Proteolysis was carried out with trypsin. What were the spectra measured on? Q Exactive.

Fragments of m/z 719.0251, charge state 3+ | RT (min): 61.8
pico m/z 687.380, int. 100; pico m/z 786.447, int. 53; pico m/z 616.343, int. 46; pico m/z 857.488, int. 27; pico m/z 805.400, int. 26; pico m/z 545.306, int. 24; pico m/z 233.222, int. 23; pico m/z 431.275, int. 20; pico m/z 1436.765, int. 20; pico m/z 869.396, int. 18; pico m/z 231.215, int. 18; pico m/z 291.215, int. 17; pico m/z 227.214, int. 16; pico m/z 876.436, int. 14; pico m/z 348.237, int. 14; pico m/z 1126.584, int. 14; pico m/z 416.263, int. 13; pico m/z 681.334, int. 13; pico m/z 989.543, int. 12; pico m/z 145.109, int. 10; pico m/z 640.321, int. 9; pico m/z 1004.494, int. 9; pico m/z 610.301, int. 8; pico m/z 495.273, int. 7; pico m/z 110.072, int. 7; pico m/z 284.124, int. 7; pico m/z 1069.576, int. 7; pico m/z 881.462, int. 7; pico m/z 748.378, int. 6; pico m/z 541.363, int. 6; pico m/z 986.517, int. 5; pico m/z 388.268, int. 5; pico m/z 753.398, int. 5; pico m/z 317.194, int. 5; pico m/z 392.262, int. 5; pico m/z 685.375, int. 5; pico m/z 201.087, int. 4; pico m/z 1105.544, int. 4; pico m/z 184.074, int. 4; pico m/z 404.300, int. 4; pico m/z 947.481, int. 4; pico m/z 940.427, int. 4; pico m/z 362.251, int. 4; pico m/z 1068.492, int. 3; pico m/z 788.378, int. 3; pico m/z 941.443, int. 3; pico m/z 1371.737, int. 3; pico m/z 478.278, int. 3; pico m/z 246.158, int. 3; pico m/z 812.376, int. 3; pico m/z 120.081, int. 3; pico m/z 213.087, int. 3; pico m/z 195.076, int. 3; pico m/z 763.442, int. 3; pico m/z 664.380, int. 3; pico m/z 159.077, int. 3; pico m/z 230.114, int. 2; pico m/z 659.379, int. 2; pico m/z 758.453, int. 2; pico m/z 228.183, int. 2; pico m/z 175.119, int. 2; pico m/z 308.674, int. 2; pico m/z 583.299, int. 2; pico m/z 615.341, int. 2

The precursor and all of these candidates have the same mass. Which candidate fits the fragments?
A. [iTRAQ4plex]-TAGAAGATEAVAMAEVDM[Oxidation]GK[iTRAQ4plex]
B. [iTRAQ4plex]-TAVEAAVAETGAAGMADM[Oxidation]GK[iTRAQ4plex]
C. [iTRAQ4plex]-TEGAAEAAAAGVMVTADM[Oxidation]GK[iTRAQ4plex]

B
Matches among the b and y ions: 6 for A, 18 for B and 7 for C.

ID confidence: very strong, 99%
Ion assignments: 145.11 is cleaved tag; 159.08 is internal TG; 201.09 is internal EA; 230.11 is internal TGA; 246.16 is b1; 291.22 is y1; 317.19 is b2; 348.24 is y2; 388.27 is a3; 416.26 is b3; 431.28 is y3-CH4SO; 495.27 is y3; 545.31 is b4; 610.30 is y4; 616.34 is b5; 681.33 is y5; 687.38 is b6; 748.38 is y6-CH4SO; 758.45 is a7; 786.45 is b7; 805.40 is y7-CH4SO; 812.38 is y6; 857.49 is b8; 869.40 is y7; 876.44 is y8-CH4SO; 940.43 is y8; 947.48 is y9-CH4SO; 986.52 is b9; 1004.49 is y10-CH4SO; 1068.49 is y10; 1069.58 is b10-H2O; 1105.54 is y11-CH4SO; 1126.58 is b11-H2O